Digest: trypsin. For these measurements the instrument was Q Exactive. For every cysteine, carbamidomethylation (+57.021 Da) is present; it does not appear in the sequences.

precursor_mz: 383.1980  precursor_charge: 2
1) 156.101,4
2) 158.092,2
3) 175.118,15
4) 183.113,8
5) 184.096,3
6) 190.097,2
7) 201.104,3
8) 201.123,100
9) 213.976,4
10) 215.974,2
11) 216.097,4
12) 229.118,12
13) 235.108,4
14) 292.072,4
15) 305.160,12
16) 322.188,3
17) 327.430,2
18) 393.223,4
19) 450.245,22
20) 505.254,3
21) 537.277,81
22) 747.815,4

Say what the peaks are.
175.12 y1, 322.19 y2, 393.22 y3, 450.25 y4, 537.28 y5, 229.12 b2, 158.09 y1-NH3, 305.16 y2-NH3, 201.12 a2, 216.10 SGA internal

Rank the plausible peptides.
- DLSGAFR (0.99)

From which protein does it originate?
N-acetyl-gamma-glutamyl-phosphate reductase (argC, Q8X732), residues 101 to 107.

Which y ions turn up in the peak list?
y1, y2, y3, y4 and y5.